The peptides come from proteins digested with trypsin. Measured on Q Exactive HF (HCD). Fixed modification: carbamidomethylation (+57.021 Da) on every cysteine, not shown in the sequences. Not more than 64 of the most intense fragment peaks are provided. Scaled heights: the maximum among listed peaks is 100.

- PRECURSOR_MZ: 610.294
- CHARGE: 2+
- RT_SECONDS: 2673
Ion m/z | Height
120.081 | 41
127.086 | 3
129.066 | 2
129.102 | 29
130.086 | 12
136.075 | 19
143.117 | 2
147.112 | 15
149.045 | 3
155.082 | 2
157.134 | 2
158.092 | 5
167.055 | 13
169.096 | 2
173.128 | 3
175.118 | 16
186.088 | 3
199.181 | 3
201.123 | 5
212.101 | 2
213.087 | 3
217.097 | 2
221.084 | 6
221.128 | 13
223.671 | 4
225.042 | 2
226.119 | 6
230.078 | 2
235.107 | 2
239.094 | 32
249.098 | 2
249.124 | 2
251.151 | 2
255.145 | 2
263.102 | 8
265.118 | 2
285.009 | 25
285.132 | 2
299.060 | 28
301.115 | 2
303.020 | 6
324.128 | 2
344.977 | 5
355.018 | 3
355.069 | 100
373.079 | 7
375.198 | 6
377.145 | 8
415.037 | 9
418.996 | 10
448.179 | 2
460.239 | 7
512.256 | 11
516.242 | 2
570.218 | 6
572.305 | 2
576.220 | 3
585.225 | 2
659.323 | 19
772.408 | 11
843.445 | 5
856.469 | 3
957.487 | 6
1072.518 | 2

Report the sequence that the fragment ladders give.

The neutral mass of the precursor (m/z 610.294, 2+) is 1218.573 Da.

y ladder (C-terminus first), start = water + proton (19.018):
y1 175.118: +156.100 = R
y3 375.198: +200.080 = tentatively A + E, order unknown
y4 512.256: +137.058 = H
y5 659.323: +147.067 = F
y6 772.408: +113.085 = L/I
y7 843.445: +71.037 = A
y8 957.487: +114.042 = N
y9 1072.518: +115.031 = D
Last y -> MH+ (whole peptide): 147.06 = F

b series, N-terminal residue first, counted from a proton (1.007):
b2 263.102: +262.095 = tentatively D + F, or M + M, order unknown
b3 377.145: +114.043 = N
b4 448.179: +71.034 = A

Combined: FDNALFH[200.080]R. These steps give only the mass of each gap. Read L as L or I.

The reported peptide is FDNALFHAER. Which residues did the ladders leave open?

200.080 Da is AE, whose residues add up to 200.080.
The whole peptide comes to 1218.578 Da, against 1218.573 measured.

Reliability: 99%
Fragment annotation:
| m/z | ion |
|---|---|
| 120.081 | F immonium |
| 158.092 | y1-NH3 |
| 175.118 | y1 |
| 235.107 | a2 |
| 263.102 | b2 |
| 301.115 | int(DNA) |
| 375.198 | y3 |
| 377.145 | b3 |
| 448.179 | b4 |
| 512.256 | y4 |
| 659.323 | y5 |
| 772.408 | y6 |
| 843.445 | y7 |
| 957.487 | y8 |
| 1072.518 | y9 |